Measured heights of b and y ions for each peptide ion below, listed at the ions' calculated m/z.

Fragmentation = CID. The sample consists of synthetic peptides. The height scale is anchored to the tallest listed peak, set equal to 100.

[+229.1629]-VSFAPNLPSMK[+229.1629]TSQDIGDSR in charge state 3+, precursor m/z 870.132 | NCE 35
> 262.151 = 20 y2
> 329.239 = 6 b1
> 416.271 = 6 b2
> 434.199 = 1 y4
> 547.283 = 31 y5
> 563.339 = 13 b3
> 634.376 = 27 b4
> 662.310 = 2 y6
> 668.357 = 2 y10++
> 731.429 = 1 b5
> 733.877 = 1 y11++
> 777.393 = 2 y12++
> 790.369 = 2 y7
> 815.973 = 7 b11++
> 825.920 = 13 y13++
> 845.472 = 13 b6
> 877.401 = 2 y8
> 882.462 = 4 y14++
> 910.013 = 2 b13++
> 939.483 = 1 y15++
> 958.556 = 15 b7
> 974.042 = 6 b14++
> 978.449 = 6 y9
> 988.009 = 15 y16++
> 1023.528 = 12 y17++
> 1031.556 = 100 b15++
> 1088.098 = 5 b16++
> 1097.062 = 7 y18++
> 1116.609 = 4 b17++
> 1140.578 = 27 y19++
> 1142.641 = 2 b9
> 1174.122 = 74 b18++
> 1217.638 = 9 b19++
> 1273.681 = 1 b10
> 1335.707 = 1 y10
> 1650.832 = 4 y13

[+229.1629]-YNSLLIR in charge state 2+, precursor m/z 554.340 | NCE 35
> 175.119 = 20 y1
> 288.203 = 4 y2
> 393.234 = 9 b1
> 401.287 = 3 y3
> 507.276 = 8 b2
> 514.371 = 5 y4
> 594.308 = 20 b3
> 601.403 = 9 y5
> 707.393 = 56 b4
> 715.446 = 23 y6
> 820.477 = 100 b5
> 933.561 = 46 b6

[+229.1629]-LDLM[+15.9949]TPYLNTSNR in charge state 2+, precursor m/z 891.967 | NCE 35
> 458.281 = 100 b2
> 964.485 = 67 y8
> 1065.532 = 33 y9
> 1325.652 = 50 y11

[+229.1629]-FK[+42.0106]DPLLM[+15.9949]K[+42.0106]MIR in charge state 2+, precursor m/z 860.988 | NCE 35
> 377.239 = 4 b1
> 547.344 = 7 b2
> 589.349 = 2 y4
> 662.371 = 100 b3
> 672.873 = 2 y10++
> 872.508 = 3 b5
> 985.592 = 6 b6
> 1059.605 = 47 y8
> 1132.627 = 1 b7
> 1174.632 = 3 y9
> 1344.738 = 3 y10
> 1546.857 = 2 b10

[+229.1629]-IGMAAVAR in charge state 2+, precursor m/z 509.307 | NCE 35
> 175.119 = 29 y1
> 246.156 = 2 y2
> 338.184 = 1 y7++
> 343.254 = 29 b1
> 345.224 = 7 y3
> 400.276 = 11 b2
> 416.262 = 6 y4
> 487.299 = 14 y5
> 531.316 = 12 b3
> 602.353 = 28 b4
> 618.339 = 10 y6
> 673.390 = 77 b5
> 675.361 = 100 y7
> 772.459 = 71 b6
> 843.496 = 55 b7

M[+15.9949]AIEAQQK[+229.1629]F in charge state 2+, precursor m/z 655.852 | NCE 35
> 219.080 = 9 b2
> 332.164 = 31 b3
> 390.234 = 1 y4++
> 425.753 = 2 y5++
> 461.206 = 14 b4
> 490.274 = 4 y6++
> 523.344 = 36 y2
> 532.244 = 18 b5
> 546.816 = 18 y7++
> 573.313 = 100 b8++
> 582.335 = 18 y8++
> 651.403 = 2 y3
> 660.302 = 1 b6
> 779.461 = 36 y4
> 788.361 = 17 b7
> 850.498 = 41 y5
> 979.541 = 62 y6
> 1092.625 = 9 y7

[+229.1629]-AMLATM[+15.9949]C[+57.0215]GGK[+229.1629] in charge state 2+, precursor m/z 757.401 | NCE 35
> 301.207 = 46 b1
> 376.276 = 10 y1
> 399.196 = 2 y5++
> 432.248 = 74 b2
> 433.297 = 23 y2
> 485.238 = 1 y7++
> 490.319 = 32 y3
> 545.332 = 100 b3
> 607.301 = 7 y9++
> 616.369 = 92 b4
> 650.349 = 70 y4
> 717.417 = 68 b5
> 797.385 = 28 y5
> 864.452 = 17 b6
> 898.432 = 54 y6
> 969.469 = 63 y7
> 1024.483 = 11 b7
> 1081.504 = 7 b8
> 1082.554 = 34 y8
> 1138.526 = 7 b9
> 1213.594 = 28 y9

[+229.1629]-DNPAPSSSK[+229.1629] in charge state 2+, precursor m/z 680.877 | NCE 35
> 345.197 = 42 b1
> 376.276 = 15 y1
> 459.240 = 43 b2
> 463.308 = 7 y2
> 508.782 = 6 y8++
> 550.340 = 7 y3
> 556.293 = 14 b3
> 627.330 = 65 b4
> 637.372 = 9 y4
> 734.425 = 100 y5
> 805.462 = 14 y6
> 898.447 = 6 b7
> 902.514 = 73 y7
> 985.479 = 4 b8
> 1016.557 = 27 y8

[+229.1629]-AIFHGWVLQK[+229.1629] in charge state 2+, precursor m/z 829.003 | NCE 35
> 301.207 = 2 b1
> 376.276 = 4 y1
> 414.291 = 15 b2
> 471.263 = 9 b6++
> 561.360 = 4 b3
> 617.418 = 4 y3
> 641.369 = 100 b9++
> 698.419 = 4 b4
> 716.487 = 2 y4
> 755.440 = 7 b5
> 902.566 = 2 y5
> 941.519 = 2 b6
> 959.588 = 7 y6
> 1040.588 = 2 b7
> 1096.646 = 4 y7
> 1243.715 = 4 y8
> 1281.731 = 2 b9

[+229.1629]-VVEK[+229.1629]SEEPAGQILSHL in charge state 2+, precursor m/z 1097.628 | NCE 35
> 329.239 = 2 b1
> 356.193 = 4 y3
> 428.307 = 5 b2
> 469.277 = 4 y4
> 557.350 = 4 b3
> 582.361 = 5 y5
> 597.312 = 8 y11++
> 640.828 = 2 y12++
> 678.892 = 2 b8++
> 710.420 = 5 y6
> 714.411 = 6 b9++
> 742.922 = 6 b10++
> 767.441 = 6 y7
> 806.951 = 31 b11++
> 819.457 = 7 y13++
> 838.478 = 5 y8
> 863.493 = 49 b12++
> 883.978 = 6 y14++
> 914.608 = 8 b4
> 920.035 = 53 b13++
> 933.512 = 7 y15++
> 935.531 = 26 y9
> 963.551 = 20 b14++
> 1001.640 = 14 b5
> 1032.080 = 100 b15++
> 1064.573 = 28 y10
> 1130.682 = 17 b6
> 1193.616 = 1 y11
> 1259.725 = 46 b7
> 1280.648 = 7 y12
> 1356.777 = 2 b8
> 1427.815 = 9 b9
> 1484.836 = 3 b10
> 1612.895 = 6 b11
> 1637.906 = 3 y13
> 1725.979 = 11 b12
> 1766.949 = 3 y14
> 1839.063 = 8 b13
> 1866.017 = 1 y15
> 1926.095 = 7 b14

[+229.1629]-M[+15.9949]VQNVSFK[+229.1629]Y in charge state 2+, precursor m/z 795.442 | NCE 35
> 377.206 = 25 b1
> 476.274 = 13 b2
> 539.339 = 32 y2
> 557.808 = 3 y7++
> 604.333 = 12 b3
> 686.407 = 39 y3
> 704.905 = 84 b8++
> 718.376 = 23 b4
> 773.440 = 100 y4
> 817.444 = 23 b5
> 872.508 = 28 y5
> 904.476 = 10 b6
> 986.551 = 46 y6
> 1051.544 = 10 b7
> 1114.609 = 49 y7
> 1213.678 = 49 y8

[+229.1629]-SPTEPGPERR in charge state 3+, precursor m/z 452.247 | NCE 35
> 166.114 = 5 y2++
> 175.119 = 3 y1
> 230.635 = 1 y3++
> 279.161 = 3 y4++
> 307.672 = 2 y5++
> 317.202 = 3 b1
> 331.220 = 3 y2
> 356.198 = 100 y6++
> 420.720 = 1 y7++
> 515.303 = 3 b3
> 519.770 = 2 y9++
> 557.315 = 1 y4
> 590.812 = 2 b9++
> 614.337 = 2 y5
> 644.345 = 35 b4
> 711.390 = 1 y6
> 1024.515 = 2 b8

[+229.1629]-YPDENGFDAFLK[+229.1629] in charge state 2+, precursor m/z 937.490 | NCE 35
> 376.276 = 26 y1
> 393.234 = 37 b1
> 489.360 = 14 y2
> 490.286 = 5 b2
> 570.816 = 2 y8++
> 605.313 = 66 b3
> 635.337 = 1 y9++
> 636.428 = 17 y3
> 692.851 = 6 y10++
> 707.465 = 100 y4
> 734.356 = 10 b4
> 741.377 = 12 y11++
> 822.492 = 15 y5
> 848.399 = 15 b5
> 905.420 = 18 b6
> 969.561 = 5 y6
> 1026.582 = 13 y7
> 1052.489 = 5 b7
> 1140.625 = 15 y8
> 1167.516 = 77 b8
> 1238.553 = 7 b9
> 1269.668 = 51 y9
> 1384.695 = 3 y10
> 1385.621 = 9 b10
> 1481.747 = 67 y11
> 1498.705 = 13 b11

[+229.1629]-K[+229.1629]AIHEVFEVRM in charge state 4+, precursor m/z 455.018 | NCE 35
> 294.218 = 2 b1++
> 306.159 = 4 y2
> 329.736 = 7 b2++
> 341.173 = 7 y5++
> 346.555 = 100 b5+++
> 379.578 = 90 b6+++
> 386.278 = 36 b3++
> 390.707 = 4 y6++
> 405.228 = 21 y3
> 410.882 = 2 y10+++
> 428.601 = 8 b7+++
> 471.615 = 12 b8+++
> 504.638 = 1 b9+++
> 519.329 = 70 b5++
> 534.270 = 20 y4
> 556.671 = 4 b10+++
> 568.863 = 24 b6++
> 642.397 = 3 b7++
> 681.339 = 63 y5
> 771.549 = 2 b3
> 780.407 = 8 y6
> 909.450 = 2 y7